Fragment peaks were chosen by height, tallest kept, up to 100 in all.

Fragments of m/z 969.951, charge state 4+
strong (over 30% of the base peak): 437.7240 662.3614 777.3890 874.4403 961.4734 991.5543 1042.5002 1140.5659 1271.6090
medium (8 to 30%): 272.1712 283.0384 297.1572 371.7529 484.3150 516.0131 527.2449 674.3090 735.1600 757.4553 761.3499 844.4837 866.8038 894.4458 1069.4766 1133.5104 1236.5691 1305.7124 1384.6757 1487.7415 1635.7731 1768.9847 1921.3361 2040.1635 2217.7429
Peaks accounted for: 272.1712 (y2) | 662.3614 (y6) | 777.3890 (y7) | 874.4403 (y8) | 437.7240 (y8²⁺) | 961.4734 (y9) | 1140.5659 (b10) | 1271.6090 (b11) | 527.2449 (int PKDDA) | 674.3090 (int PKDDAF)
Top candidate: EISELAHNFVMINLEDEEEPKDDAFSPDGGYIPR
Est. probability: 90%
Calculated mass: 3875.7836 Da; Intensity explained: 45%; Backbone bonds with an ion: 7 of 33; Species: Sparus aurata; Precursor neutral mass: 3875.775 Da; Stretches of unproven order: E1-V10, I12-F25, G29-I32, P33-R34

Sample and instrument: Sample species: Sparus aurata. Liver proteins extracted in urea/thiourea/CHAPS, cleaned up, SP3 digestion with Trypsin/LysC; 500 ng peptides on nanoLC (50 cm C18 EASY-Spray) coupled to Q Exactive, positive-mode DDA top-10 HCD, label-free. Conditions of this sample: material: liver; trial: overcrowding; time: 54 days. Enzymatic digestion was performed using trypsin. The instrument used was Q Exactive.